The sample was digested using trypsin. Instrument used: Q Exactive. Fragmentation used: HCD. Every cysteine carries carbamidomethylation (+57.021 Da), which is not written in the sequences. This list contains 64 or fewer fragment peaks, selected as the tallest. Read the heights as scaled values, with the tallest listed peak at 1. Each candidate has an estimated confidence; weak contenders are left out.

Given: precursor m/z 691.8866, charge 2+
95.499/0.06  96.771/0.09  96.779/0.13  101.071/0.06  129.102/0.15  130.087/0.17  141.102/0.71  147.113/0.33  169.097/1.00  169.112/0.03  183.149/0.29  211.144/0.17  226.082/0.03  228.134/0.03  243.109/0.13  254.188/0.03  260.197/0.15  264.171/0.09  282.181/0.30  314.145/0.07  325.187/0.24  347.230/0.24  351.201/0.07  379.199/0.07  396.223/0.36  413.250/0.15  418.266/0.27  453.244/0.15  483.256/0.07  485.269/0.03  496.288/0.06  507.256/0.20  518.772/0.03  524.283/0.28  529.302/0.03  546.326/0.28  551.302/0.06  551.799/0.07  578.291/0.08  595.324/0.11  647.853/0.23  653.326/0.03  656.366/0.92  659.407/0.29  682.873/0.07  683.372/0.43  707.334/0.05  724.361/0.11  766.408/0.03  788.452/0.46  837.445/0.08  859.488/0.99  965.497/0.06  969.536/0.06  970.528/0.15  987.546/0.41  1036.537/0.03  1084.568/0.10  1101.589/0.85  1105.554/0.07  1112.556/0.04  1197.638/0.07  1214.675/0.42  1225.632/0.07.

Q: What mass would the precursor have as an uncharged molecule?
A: 1381.759 Da; that is (m/z − 1.00728) times 2.

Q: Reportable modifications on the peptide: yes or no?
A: No, none.

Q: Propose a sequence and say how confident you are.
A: APLNQAEIQASIK
Probability: 99%

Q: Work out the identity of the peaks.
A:
mz,ion
169.10,b2
859.49,y8
656.37,y12++
1101.59,y10
141.10,a2
788.45,y7
683.37,precursor-NH3++
1214.68,y11
987.55,y9
396.22,b4
147.11,y1
282.18,b3
659.41,y6
183.15,int PL-CO
524.28,b5
546.33,y5
418.27,y4
325.19,int PLN
347.23,y3
647.85,y12-NH3++
507.26,b5-NH3
211.14,int PL
130.09,y1-NH3
129.10,y1-H2O
453.24,int PLNQ
970.53,y9-NH3
260.20,y2
243.11,int NQ
595.32,b6
724.36,b7
1084.57,y10-NH3
264.17,b3-H2O
578.29,b6-NH3
837.45,b8
682.87,precursor-H2O++
314.15,int NQA
551.80,y10++ M+1
1105.55,b11-H2O
379.20,b4-NH3
1197.64,y11-NH3
551.30,y10++
965.50,b9
969.54,y9-H2O
101.07,imm. Q
496.29,a5
707.33,b7-NH3
653.33,int PLNQAE
529.30,y5-NH3
1036.54,b10
485.27,y9-H2O++
228.13,int LN
254.19,a3

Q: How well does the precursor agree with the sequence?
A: By calculation the m/z is 691.8855, which means an error of +1.5 ppm.

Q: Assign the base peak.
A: The identity of the m/z 169.097 peak is b2: the first 2 residues (AP), charge 1+.

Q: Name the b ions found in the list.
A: b2, b3, b4, b5, b6, b7, b8, b9 and b10.

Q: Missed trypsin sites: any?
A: No site was missed.